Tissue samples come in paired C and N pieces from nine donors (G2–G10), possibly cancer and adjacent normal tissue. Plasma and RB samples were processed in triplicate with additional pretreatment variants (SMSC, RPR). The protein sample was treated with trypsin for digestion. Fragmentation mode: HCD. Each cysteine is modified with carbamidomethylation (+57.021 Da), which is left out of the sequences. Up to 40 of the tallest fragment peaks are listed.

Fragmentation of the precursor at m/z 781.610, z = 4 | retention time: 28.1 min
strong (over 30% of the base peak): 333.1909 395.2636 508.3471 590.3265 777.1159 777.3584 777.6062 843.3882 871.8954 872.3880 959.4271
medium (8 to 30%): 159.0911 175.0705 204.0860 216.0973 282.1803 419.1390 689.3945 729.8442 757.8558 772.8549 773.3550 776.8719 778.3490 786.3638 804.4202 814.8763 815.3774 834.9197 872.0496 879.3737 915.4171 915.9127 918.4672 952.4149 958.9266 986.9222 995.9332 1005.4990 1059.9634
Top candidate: SSEDLKPCDTSSTHTGSISQSNDVSGIWK
Confidence: 0.90
Mods: only the fixed ones | Formula: C128H203N37O52S | Calculated monoisotopic mass: 3122.4099 Da | Matched intensity: 26% | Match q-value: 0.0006 | Observed mass: 3122.411 Da | Stretches of unproven order: E3-D4, L5-I18, S25-I27, W28-K29
Marked peaks:
* 333.1909 = y2
* 590.3265 = y5
* 689.3945 = y6
* 804.4202 = y7
* 918.4672 = y8
* 1005.4990 = y9
* 175.0705 = b2
* 419.1390 = b4
* 952.4149 = b18^2
* 995.9332 = b19^2
* 1059.9634 = b20^2
* 986.9222 = b19-18^2
* 159.0911 = immonium W